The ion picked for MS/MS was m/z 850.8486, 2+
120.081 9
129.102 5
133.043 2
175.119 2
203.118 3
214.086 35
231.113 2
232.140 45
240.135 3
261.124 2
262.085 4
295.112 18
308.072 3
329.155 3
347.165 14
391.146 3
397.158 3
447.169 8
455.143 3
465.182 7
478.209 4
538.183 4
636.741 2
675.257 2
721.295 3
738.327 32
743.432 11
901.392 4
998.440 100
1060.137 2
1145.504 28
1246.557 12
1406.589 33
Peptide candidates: {"FM[Oxidation]C[Carbamidomethyl]TFPYPYMN[Deamidated]GR": 0.99}
PTMs: oxidation on M2, carbamidomethylation on C3 and deamidation on N11
Formula: C77H105N17O21S3
Theoretical neutral mass: 1699.6833 Da
Error: -0.4 ppm
Share of listed intensity explained: 80%
Cleavages seen: 10 of 12
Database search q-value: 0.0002
Stretches of unproven order: F1-M2, P8-Y9
Peak labels: 998.440: y8; 232.140: y2; 1406.589: y11; 738.327: y6; 1145.504: y9; 295.112: b2; 347.165: y3; 1246.557: y10; 120.081: F immonium; 262.085: C[Carbamidomethyl]T internal; 538.183: b4-H2O; 901.392: y7; 478.209: y4; 721.295: y6-NH3; 455.143: b3; 308.072: M[Oxidation]C[Carbamidomethyl] internal; 391.146: b3-CH4SO; 329.155: y3-H2O; 231.113: b2-CH4SO; 175.119: y1; 261.124: PY internal; 133.043: C(cam) immonium

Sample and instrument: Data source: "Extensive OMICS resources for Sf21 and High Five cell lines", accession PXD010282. Species listed for the study: Spodoptera frugiperda and Trichoplusia ni. Sample conditions: strain: High Five; material: cells; extract: tryptic peptides, high pH reversed-phase prefractionated; method: MaxQuant Andromeda peak list, HCD FTMS. enzyme=trypsin. Fragments with a clear isotope pattern were recalculated as singly charged ions.